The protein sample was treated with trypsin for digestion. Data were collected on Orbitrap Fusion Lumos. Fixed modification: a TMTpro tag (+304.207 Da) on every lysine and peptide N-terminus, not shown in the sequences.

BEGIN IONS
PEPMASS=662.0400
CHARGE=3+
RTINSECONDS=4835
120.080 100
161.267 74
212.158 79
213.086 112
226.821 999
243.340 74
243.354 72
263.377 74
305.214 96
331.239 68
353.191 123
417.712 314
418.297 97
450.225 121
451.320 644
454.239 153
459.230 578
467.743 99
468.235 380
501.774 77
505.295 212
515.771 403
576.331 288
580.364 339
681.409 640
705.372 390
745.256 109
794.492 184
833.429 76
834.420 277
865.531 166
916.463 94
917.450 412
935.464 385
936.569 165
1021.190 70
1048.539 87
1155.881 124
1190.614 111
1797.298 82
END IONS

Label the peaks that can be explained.
451.32 [y1+], 580.36 [y2+], 681.41 [y3+], 794.49 [y4+], 865.53 [y5+], 936.57 [y6+], 505.30 [b2+], 576.33 [b3+], 705.37 [b4+], 834.42 [b5+], 935.46 [b6+], 1048.54 [b7+], 1190.61 [b9+], 917.45 [b6-H2O+], 305.21 [intact tag]

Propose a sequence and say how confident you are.
AEAEQ(deam)TLAALTEK
Probability correct: 99%